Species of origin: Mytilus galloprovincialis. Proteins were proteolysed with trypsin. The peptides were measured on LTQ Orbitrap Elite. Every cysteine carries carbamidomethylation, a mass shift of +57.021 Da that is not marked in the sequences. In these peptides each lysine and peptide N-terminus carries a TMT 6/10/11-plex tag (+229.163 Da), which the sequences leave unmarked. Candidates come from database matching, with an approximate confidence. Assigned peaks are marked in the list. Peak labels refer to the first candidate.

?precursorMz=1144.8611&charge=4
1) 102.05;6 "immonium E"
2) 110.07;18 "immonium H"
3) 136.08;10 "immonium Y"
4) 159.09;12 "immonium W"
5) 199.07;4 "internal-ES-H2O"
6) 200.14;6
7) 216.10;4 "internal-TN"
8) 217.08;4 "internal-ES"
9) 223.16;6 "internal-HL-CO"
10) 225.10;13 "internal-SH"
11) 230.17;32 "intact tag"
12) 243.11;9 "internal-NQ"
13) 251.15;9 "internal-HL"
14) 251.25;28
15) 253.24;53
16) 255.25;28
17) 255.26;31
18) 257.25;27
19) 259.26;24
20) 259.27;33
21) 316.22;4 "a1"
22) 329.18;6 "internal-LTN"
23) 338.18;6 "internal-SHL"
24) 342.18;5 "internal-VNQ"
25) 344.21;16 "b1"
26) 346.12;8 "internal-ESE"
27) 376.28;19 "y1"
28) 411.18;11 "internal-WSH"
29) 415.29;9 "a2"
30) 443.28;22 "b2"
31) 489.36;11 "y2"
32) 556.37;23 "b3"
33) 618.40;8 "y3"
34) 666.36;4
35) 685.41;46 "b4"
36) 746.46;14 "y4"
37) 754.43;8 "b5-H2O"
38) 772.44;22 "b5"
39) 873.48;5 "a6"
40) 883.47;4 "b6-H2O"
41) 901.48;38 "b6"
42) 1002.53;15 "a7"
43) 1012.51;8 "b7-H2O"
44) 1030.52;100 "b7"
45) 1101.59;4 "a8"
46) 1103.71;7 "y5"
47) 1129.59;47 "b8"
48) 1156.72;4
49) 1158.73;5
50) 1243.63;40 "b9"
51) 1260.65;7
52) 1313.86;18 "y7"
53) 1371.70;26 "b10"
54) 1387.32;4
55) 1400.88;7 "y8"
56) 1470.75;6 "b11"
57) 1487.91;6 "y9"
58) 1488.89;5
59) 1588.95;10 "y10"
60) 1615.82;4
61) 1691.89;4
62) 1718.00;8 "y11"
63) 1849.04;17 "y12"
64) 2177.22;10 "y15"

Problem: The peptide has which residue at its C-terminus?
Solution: Lysine, symbol K.

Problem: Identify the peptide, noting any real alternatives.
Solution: {"NVLESEEVNQVGSYVWSHLTNLMETSSPLKQEIK": "99%"}